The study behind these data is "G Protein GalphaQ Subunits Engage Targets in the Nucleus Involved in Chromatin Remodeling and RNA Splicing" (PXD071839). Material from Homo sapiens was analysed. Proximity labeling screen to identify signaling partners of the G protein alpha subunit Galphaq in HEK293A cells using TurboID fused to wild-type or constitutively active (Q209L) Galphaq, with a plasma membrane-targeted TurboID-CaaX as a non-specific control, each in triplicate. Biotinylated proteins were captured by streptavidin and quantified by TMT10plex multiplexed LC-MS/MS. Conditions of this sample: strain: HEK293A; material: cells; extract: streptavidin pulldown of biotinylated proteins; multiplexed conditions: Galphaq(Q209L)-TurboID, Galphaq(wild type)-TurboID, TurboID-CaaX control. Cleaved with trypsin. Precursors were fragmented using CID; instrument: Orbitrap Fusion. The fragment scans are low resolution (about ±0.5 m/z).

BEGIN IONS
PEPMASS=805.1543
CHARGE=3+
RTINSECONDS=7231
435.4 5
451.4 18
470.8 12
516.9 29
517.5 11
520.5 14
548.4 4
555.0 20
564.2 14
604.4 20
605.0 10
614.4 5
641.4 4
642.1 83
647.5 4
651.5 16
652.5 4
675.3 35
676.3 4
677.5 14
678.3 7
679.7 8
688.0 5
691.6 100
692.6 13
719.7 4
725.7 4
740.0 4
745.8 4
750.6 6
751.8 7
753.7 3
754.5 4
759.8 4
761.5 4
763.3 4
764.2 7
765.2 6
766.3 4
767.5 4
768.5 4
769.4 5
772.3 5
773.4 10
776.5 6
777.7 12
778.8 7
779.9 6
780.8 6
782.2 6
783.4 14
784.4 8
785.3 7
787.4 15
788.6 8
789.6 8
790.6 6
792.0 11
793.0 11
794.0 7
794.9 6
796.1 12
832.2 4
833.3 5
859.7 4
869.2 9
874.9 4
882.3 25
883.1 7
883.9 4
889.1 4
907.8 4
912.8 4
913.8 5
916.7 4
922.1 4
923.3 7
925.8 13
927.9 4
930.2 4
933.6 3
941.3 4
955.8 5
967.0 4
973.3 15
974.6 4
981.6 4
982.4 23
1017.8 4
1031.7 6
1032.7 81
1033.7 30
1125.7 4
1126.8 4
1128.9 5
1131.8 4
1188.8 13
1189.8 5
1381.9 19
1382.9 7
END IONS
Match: [+304.2071]-HSVLGAAVSVGVPQGVSLK[+304.2071]
Confidence in the match: 0.99
Alternative assignments: none found
Modified residues: a TMTpro tag on the N-terminus and a TMTpro tag on K19
Formula: C96[13C]14H187N25[15N]4O30
Calculated monoisotopic mass: 2412.4350 Da
Explained intensity: 57%
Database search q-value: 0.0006
From protein: DnaJ homolog subfamily C member 11 (DNAJC11, Q9NVH1)
Taxon: Homo sapiens
Residues whose order the peaks leave open: H1-A6, Q14-G15
Peak annotations:
y1: 451.4
y3: 651.5
y4: 750.6
y7: 1032.7
y7(2+): 516.9
y8: 1131.8
y9: 1188.8
y11(2+): 688.0
y13(2+): 773.4
b7(2+): 470.8
b8(2+): 520.5
b9: 1126.8
b9(2+): 564.2
b11(2+): 642.1
b12: 1381.9
b12(2+): 691.6
b13(2+): 740.0
b16(2+): 882.3
b17(2+): 925.8
b18(2+): 982.4
y5-H2O: 789.6
b9-H2O(2+): 555.0
b10-H2O(2+): 604.4
b18-H2O(2+): 973.3
y3 M+1: 652.5
y7 M+1: 1033.7
y9 M+1: 1189.8
b12 M+1: 1382.9